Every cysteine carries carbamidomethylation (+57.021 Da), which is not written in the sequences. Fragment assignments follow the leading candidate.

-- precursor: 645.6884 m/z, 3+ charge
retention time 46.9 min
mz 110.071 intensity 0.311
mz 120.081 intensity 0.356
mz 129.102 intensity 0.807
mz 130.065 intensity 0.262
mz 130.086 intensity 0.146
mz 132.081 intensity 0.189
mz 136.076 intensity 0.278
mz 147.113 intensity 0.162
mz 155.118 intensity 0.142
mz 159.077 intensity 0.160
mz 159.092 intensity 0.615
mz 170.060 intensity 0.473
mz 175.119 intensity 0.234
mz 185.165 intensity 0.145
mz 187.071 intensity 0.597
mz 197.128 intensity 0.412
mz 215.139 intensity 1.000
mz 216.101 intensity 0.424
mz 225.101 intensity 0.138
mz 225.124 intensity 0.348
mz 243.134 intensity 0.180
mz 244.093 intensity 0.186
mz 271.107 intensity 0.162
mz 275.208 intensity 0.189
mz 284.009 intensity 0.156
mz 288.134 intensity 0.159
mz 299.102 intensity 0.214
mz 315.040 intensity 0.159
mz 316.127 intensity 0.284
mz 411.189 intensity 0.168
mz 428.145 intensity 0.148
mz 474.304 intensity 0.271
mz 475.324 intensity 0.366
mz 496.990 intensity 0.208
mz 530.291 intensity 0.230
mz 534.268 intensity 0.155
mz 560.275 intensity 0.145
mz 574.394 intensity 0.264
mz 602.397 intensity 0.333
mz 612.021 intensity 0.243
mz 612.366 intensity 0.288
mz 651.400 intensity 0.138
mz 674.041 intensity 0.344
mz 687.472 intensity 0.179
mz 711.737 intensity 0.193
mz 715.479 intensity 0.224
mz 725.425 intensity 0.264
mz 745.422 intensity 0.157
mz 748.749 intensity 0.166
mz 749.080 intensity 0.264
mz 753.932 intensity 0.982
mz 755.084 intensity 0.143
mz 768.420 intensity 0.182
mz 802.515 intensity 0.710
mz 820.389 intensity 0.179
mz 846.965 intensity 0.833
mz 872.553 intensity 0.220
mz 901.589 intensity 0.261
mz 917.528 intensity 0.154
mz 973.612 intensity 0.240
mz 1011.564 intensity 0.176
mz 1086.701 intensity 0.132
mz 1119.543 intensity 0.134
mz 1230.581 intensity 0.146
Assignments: 110.071: H immonium; 129.102: y1-H2O; 130.086: y1-NH3; 147.113: y1; 215.139: a2; 225.124: b2-H2O; 243.134: b2; 244.093: int GEG; 275.208: y2; 411.189: b4-H2O; 475.324: y4; 574.394: y5; 612.366: y11^2; 687.472: y6; 725.425: y13^2; 745.422: y14-NH3^2; 753.932: y14^2; 846.965: y16^2; 872.553: y8; 973.612: y9; 1086.701: y10; 1230.581: b12-H2O
Ranked matches:
#1 ELGEGPEHLTGQLVSLKK - secure
Modifications: none
Molecular formula: C85H143N23O28
Calculated mass: 1934.0473 Da
Precursor error: -2.0 ppm
Bonds covered: 12 of 17
Protein: KICSTOR complex protein ITFG2 (ITFG2, Q969R8)
Residues: 159-176
Organism: Homo sapiens
Neutral mass: 1934.043 Da
Stretches of unproven order: E1-L2, G3-E4, P6-E7, G11-Q12, S15-L16

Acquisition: The sample was taken from Homo sapiens. Ion dissociation was performed by HCD.